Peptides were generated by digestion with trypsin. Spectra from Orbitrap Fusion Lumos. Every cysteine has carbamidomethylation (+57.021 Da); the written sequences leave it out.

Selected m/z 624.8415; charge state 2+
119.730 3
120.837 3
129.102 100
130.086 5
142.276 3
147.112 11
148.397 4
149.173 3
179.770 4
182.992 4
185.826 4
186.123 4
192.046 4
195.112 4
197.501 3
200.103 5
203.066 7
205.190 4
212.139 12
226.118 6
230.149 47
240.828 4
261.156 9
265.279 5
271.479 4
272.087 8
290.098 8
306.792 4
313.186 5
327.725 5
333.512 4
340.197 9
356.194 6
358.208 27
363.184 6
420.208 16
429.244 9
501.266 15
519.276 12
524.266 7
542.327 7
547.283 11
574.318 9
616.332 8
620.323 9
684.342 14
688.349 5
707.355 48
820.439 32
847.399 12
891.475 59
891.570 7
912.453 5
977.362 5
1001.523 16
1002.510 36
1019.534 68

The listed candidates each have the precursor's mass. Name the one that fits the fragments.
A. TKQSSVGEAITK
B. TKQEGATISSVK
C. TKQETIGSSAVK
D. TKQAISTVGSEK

D fits best. Matched b and y ion counts: 8 for A, 6 for B, 6 for C and 14 for D.

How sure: 0.99
Matched peaks: 147.112 is y1 | 363.184 is y3 | 420.208 is y4 | 519.276 is y5 | 620.323 is y6 | 707.355 is y7 | 820.439 is y8 | 891.475 is y9 | 1019.534 is y10 | 574.318 is y11^2 | 230.149 is b2 | 358.208 is b3 | 429.244 is b4 | 542.327 is b5 | 129.102 is y1-18 | 130.086 is y1-17 | 501.266 is y5-18 | 1001.523 is y10-18 | 1002.510 is y10-17 | 212.139 is b2-18 | 340.197 is b3-18 | 616.332 is precursor-17^2 | 200.103 is int QA | 313.186 is int QAI
Likely co-fragmented peptide: SDSLYHSAQNK/2 at m/z 625.29, with 203.066 is b2 | 261.156 is y2 | 290.098 is b3 | 547.283 is y5 | 684.342 is y6 | 847.399 is y7